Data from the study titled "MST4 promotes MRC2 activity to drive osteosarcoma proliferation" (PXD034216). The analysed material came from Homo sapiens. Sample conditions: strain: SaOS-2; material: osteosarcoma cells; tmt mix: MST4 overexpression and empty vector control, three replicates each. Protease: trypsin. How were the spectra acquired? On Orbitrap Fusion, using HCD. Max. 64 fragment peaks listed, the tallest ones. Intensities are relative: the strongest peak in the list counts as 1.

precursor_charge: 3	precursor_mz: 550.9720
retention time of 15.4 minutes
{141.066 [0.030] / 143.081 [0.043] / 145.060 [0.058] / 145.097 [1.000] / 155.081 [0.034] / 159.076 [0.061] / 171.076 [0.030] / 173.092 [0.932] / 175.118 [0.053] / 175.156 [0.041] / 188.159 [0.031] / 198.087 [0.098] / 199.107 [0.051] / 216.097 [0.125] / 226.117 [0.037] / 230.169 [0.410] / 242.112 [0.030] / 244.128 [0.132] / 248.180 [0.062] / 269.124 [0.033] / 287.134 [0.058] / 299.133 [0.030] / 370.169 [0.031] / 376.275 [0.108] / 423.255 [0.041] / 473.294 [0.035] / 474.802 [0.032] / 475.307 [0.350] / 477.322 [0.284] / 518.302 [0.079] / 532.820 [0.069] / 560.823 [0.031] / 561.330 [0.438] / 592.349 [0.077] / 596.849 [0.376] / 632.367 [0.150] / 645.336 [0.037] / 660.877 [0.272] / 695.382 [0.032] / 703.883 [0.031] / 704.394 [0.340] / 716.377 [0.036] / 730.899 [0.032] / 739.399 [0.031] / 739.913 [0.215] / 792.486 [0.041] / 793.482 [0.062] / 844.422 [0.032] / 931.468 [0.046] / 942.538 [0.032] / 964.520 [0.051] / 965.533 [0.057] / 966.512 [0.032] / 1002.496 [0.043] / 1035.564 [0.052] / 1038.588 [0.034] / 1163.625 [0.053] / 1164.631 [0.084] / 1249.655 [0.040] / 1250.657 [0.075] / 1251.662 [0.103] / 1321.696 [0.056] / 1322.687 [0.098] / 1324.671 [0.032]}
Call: TAASGAAGDK(+229.16)DTK(+229.16)
Conf.: confident
Molecular formula: C63[13C]8H121N17[15N]2O25
Calculated mass: 1649.8990 Da
Matched intensity: 77%
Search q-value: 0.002
Protein: Cytoskeleton-associated protein 5 (CKAP5, Q14008)
Position in protein: 521-533
Residues whose order the peaks leave open: T1-A2
Assigned peaks: y1 at 376.275; y2 at 477.322; y3 at 592.349; y4²⁺ at 475.307; y5²⁺ at 532.820; y6²⁺ at 561.330; y7²⁺ at 596.849; y8²⁺ at 632.367; y9²⁺ at 660.877; y10²⁺ at 704.394; y11²⁺ at 739.913; b2 at 173.092; b3 at 244.128; y10-H2O²⁺ at 695.382; b2-H2O at 155.081; b3-H2O at 226.117; b5-H2O at 370.169; a2 at 145.097; internal-AS-H2O at 141.066; internal-AA at 143.081; internal-SG at 145.060; internal-AS at 159.076; internal-ASG-H2O at 198.087; internal-ASG at 216.097; internal-AASG at 287.134; internal-DK(+229.16) at 473.294; internal-GDK(+229.16)D at 645.336; cleaved tag at 230.169